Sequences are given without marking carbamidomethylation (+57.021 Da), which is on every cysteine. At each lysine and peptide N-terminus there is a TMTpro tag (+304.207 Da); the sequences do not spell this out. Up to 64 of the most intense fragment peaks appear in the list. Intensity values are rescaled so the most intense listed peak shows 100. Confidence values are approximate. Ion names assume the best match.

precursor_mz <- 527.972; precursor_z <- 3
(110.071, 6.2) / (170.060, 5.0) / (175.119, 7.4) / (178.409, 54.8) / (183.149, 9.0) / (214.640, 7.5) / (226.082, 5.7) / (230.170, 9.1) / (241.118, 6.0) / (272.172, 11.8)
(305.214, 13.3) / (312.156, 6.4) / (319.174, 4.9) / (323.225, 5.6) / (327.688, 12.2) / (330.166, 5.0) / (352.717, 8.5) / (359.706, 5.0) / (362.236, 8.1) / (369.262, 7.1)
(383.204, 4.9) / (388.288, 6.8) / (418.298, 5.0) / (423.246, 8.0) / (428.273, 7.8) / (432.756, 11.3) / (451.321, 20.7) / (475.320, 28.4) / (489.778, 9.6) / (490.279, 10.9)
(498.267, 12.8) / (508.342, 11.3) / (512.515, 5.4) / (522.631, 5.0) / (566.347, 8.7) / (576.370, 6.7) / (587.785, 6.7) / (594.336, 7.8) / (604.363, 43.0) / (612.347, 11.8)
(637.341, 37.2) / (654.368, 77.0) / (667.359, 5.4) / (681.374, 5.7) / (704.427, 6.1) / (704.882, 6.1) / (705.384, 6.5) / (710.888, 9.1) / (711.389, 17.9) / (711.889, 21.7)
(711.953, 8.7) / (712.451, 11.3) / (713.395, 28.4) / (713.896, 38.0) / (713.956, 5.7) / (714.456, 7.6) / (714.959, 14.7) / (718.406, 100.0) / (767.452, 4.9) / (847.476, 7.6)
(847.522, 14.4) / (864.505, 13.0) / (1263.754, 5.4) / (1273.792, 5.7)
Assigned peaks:
175.12	y1 +R
272.17	y2 +P
428.27	y3 +R
214.64	y3^2
654.37	y5 +PE
327.69	y5^2
767.45	y6 +L
864.51	y7 +P
432.76	y7^2
489.78	y8^2 +N
362.24	b1 +G
475.32	b2 +L
604.36	b3 +E
718.41	b4 +N
637.34	y5-NH3
319.17	y5-NH3^2
847.48	y7-NH3
576.37	a3
383.20	int(PER)
305.21	intact tag
490.28	y8^2 M+1
Potential peptides:
- GLENPLPERPR (very high)
Formula: C63[13C]7H117N19[15N]2O20
Backbone bonds with an ion: 9 of 10
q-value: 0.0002
Taxon: Homo sapiens
Precursor neutral mass: 1580.894 Da
Residues whose order the peaks leave open: P7-E8

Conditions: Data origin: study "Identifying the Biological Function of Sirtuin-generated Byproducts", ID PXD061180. The analysed material came from Homo sapiens. Recorded for this sample: strain: HCT116; material: cell lysate; extract: soluble fraction after 48-58 °C heat gradient; multiplexed treatments: water control, O-acetyl-ADP-ribose, ADP-ribose, nicotinamide, NAD, AMP (1 mM each). Protease: trypsin. Spectra from Orbitrap Fusion Lumos, fragmentation method HCD.